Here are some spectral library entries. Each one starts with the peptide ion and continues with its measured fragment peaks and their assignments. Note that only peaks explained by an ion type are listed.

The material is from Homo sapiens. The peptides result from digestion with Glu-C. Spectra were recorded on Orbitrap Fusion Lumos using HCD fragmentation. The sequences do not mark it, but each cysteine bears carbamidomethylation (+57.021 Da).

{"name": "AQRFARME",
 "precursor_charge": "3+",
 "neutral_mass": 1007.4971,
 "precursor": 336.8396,
 "msms": [[84.045,40,"immonium E-H2O"],[102.055,27,"immonium E"],[104.053,42,"immonium M"],[112.087,22,"immonium R-NH3"],[120.081,70,"immonium F"],[130.050,23,"y1-H2O"],[148.061,39,"y1"],[279.101,16,"y2"],[375.215,13,"internal RFA"],[396.203,45,"y6-H2O 2+"],[405.210,40,"y6 2+"],[435.202,20,"y3"],[460.233,20,"y7-H2O 2+"],[460.725,100,"y7-NH3 2+"],[469.238,89,"y7 2+"],[503.273,12,"b4"],[506.240,45,"y4"],[653.307,62,"y5"]]}
Posterior probability: 0.99

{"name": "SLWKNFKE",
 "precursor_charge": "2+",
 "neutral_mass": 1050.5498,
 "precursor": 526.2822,
 "msms": [[84.045,25,"immonium E-H2O"],[84.081,45,"immonium K-NH3"],[86.097,98,"immonium L/I"],[102.055,15,"immonium E"],[120.081,59,"immonium F"],[130.050,15,"y1-H2O"],[148.061,36,"y1"],[159.092,33,"immonium W"],[173.129,100,"a2"],[201.124,21,"b2"],[276.156,10,"y2"],[276.171,6,"internal FK"],[315.182,8,"internal WK"],[426.225,9,"y6 2+"],[537.267,7,"y4"],[665.362,15,"y5"],[851.442,32,"y6"]]}
Posterior probability: 0.99